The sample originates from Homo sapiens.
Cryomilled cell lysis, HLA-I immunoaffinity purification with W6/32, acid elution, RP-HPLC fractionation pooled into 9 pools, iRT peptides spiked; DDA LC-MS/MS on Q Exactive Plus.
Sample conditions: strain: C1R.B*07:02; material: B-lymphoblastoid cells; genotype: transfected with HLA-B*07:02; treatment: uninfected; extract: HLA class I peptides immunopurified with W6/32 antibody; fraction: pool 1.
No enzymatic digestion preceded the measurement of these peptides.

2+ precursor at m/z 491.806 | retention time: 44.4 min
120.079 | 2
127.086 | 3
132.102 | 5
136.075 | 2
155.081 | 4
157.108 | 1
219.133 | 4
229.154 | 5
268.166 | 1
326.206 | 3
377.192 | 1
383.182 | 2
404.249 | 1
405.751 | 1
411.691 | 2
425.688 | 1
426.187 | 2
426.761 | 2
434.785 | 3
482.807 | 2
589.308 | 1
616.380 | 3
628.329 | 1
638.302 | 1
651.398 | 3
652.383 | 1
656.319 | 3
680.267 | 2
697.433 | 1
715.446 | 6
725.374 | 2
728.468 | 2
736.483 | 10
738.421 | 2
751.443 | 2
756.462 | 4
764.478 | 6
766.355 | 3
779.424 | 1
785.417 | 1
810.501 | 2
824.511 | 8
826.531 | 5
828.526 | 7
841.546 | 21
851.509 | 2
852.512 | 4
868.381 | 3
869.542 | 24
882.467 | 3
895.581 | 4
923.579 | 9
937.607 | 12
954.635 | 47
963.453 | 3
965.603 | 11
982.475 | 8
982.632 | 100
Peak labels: 132.10: y1; 219.13: y2; 616.38: y5; 715.45: y6; 828.53: y7; 155.08: b2; 268.17: b3; 651.40: b6; 326.21: b6^2; 764.48: b7; 851.51: b8; 697.43: y6-H2O; 127.09: a2; 736.48: a7; 482.81: precursor-H2O^2
Possible sequences:
1. GPLVRQISL (0.90)
Modified residues: none
Elemental formula: C44H79N13O12
Calculated mass: 981.5971 Da
Bond coverage: 6 of 8
Observed mass: 981.597 Da
Order not shown by the fragments: G1-P2, R5-Q6